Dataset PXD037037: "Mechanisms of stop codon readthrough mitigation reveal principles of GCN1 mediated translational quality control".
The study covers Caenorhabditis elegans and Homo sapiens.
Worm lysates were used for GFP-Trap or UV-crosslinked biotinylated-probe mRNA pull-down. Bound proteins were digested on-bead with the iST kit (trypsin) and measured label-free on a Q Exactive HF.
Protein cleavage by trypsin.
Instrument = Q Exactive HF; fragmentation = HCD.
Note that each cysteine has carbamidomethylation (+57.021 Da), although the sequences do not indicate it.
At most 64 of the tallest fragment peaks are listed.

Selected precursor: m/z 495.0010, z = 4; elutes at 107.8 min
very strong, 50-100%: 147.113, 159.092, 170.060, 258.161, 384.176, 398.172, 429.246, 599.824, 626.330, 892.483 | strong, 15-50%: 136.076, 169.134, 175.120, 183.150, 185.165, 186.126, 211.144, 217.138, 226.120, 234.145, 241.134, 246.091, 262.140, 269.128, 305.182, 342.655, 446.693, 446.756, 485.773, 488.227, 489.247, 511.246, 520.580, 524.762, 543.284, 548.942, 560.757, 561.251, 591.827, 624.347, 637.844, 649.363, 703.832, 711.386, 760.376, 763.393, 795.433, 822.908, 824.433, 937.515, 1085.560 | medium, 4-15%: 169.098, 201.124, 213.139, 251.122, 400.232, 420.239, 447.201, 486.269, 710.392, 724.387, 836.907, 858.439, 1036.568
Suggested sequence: IMNVIGEPIDERGPIASK with a calcium ion in place of two protons (+37.947 Da); the site is not settled
Assignment confidence: 40%
Other candidates: anything else, probability 60%
Measured neutral mass: 1975.975 Da
Peak assignments:
147.113 → y1
201.124 → y4-NH3++
217.138 → a2
234.145 → y2
258.161 → y5++
305.182 → y3
420.239 → y8-H2O++
429.246 → y8++
591.827 → y11++
703.832 → y13++
760.376 → y14++
836.907 → b15++